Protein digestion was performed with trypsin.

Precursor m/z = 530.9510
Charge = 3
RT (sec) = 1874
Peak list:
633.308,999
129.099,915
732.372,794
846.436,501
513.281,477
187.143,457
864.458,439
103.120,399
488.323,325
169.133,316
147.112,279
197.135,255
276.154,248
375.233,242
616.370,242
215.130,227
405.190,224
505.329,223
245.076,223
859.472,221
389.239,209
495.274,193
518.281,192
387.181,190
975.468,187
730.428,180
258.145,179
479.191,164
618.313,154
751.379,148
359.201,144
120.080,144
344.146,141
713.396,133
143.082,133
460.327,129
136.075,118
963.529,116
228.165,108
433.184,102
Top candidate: KVFLQNEVDEIEK (0.99)
Chemical formula: C71H115N17O24; Error: +0.7 ppm; Explained intensity: 46%; Cleavages seen: 10 of 12; Neutral mass: 1589.831 Da
Interpreted peaks: imm. F 120.08, y1 147.11, DE internal 245.08, y2-H2O 258.15, y2 276.15, EVD internal 344.15, b3 375.23, y3 389.24, a4 460.33, b4 488.32, y4 518.28, b5 616.37, y5 633.31, b6-NH3 713.40, b6 730.43, y6 732.37, b7 859.47, y8 975.47